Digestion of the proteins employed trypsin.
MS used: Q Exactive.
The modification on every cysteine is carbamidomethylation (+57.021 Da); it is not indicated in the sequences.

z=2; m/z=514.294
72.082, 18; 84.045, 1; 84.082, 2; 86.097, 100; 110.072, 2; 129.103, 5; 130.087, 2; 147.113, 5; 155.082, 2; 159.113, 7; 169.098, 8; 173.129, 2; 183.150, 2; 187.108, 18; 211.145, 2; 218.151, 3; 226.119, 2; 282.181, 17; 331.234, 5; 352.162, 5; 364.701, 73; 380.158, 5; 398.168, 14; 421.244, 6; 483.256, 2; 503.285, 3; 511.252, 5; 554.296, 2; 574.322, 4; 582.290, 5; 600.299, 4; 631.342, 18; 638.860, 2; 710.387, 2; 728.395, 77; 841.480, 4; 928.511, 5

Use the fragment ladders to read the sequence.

At charge 2+, a precursor m/z of 514.294 gives a neutral mass of 1026.573 Da.

y ladder (C-terminus first), start = water + proton (19.018):
y1 147.113: +128.095 = K
y2 218.151: +71.038 = A
y3 331.234: +113.083 = L/I
y5 503.285: +172.051 = a gap that may be D + G (this step gives no order)
y6 574.322: +71.037 = A
y7 631.342: +57.020 = G
y8 728.395: +97.053 = P
y9 841.480: +113.085 = L/I
y10 928.511: +87.031 = S
How far from the last y ion to MH+? 99.07 = V

So far the sequence reads VSLPGA<gap 172.051>LAK, with masses in place of the unread parts. Mass does not tell L from I, so L stands for either.

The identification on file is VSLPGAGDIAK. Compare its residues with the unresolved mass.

172.051 Da is GD, whose residues add up to 172.048.
Total: 1026.571 Da calculated, 1026.573 Da from the precursor.

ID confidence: high, 99%
Ion assignments:
86.097: imm L/I
728.395: y8
364.701: y8^2
631.342: y7
72.082: imm V
187.108: b2
282.181: b3-H2O
398.168: int PGAGD
169.098: b2-H2O
159.113: a2
421.244: y9^2
147.113: y1
511.252: int PGAGDI
331.234: y3
928.511: y10
129.103: y1-H2O
841.480: y9
574.322: y6
218.151: y2
503.285: y5
710.387: y8-H2O
84.082: imm K-NH3
155.082: int PG
211.145: int LP
183.150: int LP-CO
130.087: y1-NH3
226.119: int PGA